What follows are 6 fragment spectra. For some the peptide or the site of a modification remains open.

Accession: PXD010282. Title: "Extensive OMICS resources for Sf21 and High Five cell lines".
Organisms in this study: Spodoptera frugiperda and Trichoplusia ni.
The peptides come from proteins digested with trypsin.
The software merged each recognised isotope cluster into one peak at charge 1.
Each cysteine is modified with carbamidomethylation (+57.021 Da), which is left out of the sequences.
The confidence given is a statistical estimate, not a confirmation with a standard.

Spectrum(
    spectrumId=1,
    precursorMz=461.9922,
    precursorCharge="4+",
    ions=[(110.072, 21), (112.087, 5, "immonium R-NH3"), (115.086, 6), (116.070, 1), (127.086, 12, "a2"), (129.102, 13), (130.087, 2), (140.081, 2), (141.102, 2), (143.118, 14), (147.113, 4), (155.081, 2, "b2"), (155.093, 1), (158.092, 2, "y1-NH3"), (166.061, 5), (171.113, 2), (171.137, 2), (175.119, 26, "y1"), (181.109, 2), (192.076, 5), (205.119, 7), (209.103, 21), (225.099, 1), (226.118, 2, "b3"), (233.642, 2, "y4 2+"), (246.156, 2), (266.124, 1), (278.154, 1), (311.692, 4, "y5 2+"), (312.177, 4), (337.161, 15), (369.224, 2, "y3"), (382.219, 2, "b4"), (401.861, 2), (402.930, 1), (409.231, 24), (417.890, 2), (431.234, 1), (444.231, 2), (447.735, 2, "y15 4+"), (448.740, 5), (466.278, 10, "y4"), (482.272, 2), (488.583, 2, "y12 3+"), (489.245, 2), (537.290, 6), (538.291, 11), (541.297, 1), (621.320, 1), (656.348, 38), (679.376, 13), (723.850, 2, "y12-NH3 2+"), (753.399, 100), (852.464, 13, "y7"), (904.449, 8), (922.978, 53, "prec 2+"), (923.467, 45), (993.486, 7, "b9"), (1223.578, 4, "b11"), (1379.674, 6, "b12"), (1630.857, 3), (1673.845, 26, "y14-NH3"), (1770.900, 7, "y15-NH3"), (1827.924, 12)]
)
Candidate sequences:
1. GPARPNERN[Deamidated]TERPPPR (prob. 90%)
2. GPARPN[Deamidated]ERNTERPPPR (prob. 5%)
The doubt is over which residue is modified.
PTMs: deamidation on N9
Intensity explained: 32%
Protein match: Plasminogen activator inhibitor 1 RNA-binding protein (LOC118266810, A0A2H1WD76)
Measured neutral mass: 1843.940 Da

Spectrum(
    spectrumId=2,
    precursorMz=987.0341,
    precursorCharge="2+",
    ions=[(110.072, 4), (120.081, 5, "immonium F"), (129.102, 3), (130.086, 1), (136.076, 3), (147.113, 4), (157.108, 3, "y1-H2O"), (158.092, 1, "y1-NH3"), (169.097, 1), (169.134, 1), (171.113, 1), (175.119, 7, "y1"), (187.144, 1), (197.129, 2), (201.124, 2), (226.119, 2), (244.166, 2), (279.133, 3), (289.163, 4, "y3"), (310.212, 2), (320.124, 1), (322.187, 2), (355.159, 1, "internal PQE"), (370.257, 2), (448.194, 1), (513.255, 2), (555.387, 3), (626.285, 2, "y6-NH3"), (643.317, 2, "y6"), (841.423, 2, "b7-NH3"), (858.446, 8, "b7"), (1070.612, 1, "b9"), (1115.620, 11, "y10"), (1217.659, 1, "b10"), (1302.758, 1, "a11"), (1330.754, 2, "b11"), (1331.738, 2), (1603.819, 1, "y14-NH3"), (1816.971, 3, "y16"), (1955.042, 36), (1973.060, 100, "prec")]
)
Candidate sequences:
1. RPVW[Trp->Kynurenin]VTDLVFLPQEGGR (prob. 35%)
Measured neutral mass: 1972.054 Da

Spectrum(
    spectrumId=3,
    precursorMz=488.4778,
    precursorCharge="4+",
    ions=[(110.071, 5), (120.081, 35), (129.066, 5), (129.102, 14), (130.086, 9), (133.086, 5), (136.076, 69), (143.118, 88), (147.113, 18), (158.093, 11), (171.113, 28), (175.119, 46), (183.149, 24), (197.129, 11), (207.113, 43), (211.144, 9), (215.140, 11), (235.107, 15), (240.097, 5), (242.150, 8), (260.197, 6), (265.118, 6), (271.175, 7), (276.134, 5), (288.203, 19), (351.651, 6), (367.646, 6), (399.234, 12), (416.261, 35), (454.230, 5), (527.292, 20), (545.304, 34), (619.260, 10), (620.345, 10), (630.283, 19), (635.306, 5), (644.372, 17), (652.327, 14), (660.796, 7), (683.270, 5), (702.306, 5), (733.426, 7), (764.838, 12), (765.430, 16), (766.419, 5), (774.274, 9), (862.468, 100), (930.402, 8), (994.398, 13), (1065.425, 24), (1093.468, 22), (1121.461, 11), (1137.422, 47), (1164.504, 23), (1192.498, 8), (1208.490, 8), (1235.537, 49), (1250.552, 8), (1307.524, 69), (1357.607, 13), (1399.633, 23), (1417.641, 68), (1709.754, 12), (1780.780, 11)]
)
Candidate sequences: unknown
Measured neutral mass: 1949.882 Da

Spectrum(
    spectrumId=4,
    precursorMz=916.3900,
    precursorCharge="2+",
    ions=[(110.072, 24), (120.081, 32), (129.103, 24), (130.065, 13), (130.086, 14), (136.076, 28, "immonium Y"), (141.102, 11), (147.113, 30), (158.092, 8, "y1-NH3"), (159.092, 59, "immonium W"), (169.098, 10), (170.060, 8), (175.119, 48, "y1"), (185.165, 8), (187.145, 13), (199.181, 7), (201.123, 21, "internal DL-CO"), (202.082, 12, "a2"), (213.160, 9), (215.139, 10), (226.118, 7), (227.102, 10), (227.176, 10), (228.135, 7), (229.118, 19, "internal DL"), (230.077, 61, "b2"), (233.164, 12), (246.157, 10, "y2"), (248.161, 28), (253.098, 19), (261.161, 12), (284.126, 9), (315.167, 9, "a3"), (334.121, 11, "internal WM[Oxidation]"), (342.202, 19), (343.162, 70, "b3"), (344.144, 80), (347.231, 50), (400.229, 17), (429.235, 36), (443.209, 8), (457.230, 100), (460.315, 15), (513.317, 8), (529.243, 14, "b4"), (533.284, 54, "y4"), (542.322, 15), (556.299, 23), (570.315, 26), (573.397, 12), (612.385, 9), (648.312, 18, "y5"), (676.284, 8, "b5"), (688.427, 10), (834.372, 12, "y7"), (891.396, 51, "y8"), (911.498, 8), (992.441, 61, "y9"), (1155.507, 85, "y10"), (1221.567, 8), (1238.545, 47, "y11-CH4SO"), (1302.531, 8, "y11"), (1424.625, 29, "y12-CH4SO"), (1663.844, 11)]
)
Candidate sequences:
1. NDLWM[Oxidation]YTGGEDWTAR picked at isotope +1 (prob. 99%)
PTMs: oxidation on M5
Intensity explained: 49%
Protein match: Target of rapamycin complex subunit lst8 (LOC118281792, A0A2H1VL60)
Measured neutral mass: 1830.765 Da (M+1 peak)

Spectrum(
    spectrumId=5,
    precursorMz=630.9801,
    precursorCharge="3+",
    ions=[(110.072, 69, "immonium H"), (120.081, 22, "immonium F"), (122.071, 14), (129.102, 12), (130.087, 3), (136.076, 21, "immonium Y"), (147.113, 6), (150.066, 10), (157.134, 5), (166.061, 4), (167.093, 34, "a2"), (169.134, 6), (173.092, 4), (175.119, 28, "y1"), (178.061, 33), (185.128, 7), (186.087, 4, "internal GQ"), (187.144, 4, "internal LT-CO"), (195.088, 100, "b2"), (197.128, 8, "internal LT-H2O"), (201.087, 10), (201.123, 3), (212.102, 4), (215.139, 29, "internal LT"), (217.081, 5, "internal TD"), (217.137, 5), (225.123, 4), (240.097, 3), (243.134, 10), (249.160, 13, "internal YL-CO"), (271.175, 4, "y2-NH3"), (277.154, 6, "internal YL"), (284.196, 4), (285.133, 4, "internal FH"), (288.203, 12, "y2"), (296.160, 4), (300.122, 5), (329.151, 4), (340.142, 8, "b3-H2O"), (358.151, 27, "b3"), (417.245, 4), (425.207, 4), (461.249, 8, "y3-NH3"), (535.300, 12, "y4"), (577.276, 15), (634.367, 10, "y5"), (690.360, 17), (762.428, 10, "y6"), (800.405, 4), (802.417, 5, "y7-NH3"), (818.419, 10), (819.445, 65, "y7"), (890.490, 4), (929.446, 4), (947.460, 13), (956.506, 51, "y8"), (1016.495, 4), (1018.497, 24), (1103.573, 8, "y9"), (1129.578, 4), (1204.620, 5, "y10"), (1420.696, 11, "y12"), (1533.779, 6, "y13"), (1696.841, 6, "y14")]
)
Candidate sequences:
1. GHYLTDTFHGQVGW[Trp->Kynurenin]IR (prob. 90%)
PTMs: oxidation to kynurenine on W14
Intensity explained: 69%
Measured neutral mass: 1889.918 Da

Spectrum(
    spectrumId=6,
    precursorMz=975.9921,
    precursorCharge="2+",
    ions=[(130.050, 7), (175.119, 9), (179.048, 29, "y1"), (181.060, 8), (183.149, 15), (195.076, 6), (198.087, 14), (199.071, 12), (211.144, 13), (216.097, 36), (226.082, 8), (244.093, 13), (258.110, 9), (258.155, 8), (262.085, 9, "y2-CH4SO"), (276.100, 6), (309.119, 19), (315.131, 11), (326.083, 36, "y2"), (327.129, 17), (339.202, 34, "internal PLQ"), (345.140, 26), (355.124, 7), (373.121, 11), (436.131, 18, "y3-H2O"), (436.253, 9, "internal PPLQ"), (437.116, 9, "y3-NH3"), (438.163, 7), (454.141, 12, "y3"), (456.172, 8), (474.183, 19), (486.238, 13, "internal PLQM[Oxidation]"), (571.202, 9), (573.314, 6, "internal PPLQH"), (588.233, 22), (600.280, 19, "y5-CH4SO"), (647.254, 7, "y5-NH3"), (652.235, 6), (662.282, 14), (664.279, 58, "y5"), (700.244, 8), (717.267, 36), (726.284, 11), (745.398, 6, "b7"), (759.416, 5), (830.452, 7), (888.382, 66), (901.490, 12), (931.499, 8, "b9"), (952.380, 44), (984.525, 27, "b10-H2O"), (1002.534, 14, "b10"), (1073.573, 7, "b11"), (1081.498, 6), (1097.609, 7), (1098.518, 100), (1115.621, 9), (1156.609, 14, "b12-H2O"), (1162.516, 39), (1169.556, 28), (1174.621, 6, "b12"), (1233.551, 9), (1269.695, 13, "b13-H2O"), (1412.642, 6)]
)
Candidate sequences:
1. TAPPLQHSVAATIPLQM[Oxidation]C (prob. 99%)
PTMs: oxidation on M17
Intensity explained: 33%
Measured neutral mass: 1949.970 Da
Cleavage: one end was not made by the enzyme